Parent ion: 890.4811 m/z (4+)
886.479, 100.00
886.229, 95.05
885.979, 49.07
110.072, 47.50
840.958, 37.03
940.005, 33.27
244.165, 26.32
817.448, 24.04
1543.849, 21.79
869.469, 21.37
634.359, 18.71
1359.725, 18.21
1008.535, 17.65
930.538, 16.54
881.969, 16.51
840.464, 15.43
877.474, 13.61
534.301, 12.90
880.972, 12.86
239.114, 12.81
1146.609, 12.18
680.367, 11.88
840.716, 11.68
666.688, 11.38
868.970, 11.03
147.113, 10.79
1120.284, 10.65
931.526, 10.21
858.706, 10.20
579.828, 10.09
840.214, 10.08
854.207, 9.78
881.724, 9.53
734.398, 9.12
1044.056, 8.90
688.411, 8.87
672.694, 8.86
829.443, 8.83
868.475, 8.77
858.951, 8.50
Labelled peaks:
m/z 110.072: imm H
m/z 147.113: y1
m/z 239.114: internal HT
m/z 534.301: y9^2
m/z 634.359: y11^2
m/z 672.694: y19^3
m/z 680.367: b12^2
m/z 688.411: y6
m/z 817.448: y7
m/z 840.214: y31^4
m/z 840.464: y31^4+i
m/z 840.716: y31^4+2i
m/z 840.958: b15^2
m/z 880.972: y17-NH3^2
m/z 885.979: precursor-H2O^4
m/z 886.229: precursor-NH3^4
m/z 886.479: precursor-NH3^4+i
m/z 930.538: y8
m/z 940.005: b17^2
m/z 1008.535: y19^2
m/z 1044.056: y20^2
m/z 1146.609: b22^2
m/z 1359.725: b12
m/z 1543.849: b14
Peptide call: NSPLVSRLTLYDIAHTPGVAADLSHIETRANVK (confidence 90%)
Molecular formula: C156H256N46O49 | Calculated monoisotopic mass: 3557.8954 Da | Intensity explained: 76% | Taxon: Mus musculus | Measured neutral mass: 3557.895 Da | Order taken from the database: N1-S2, P3-D12, T16-P17, G18-D22, L23-S24, T28-V32

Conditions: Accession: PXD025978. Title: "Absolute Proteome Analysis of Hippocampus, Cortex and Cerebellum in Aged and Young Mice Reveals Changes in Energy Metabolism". The sample was taken from Mus musculus. Experimental condition: strain: C57BL/10J; extract: SDS lysate, MED FASP LysC and trypsin digest. Digested with trypsin. How were the spectra acquired? On Q Exactive HF, using HCD.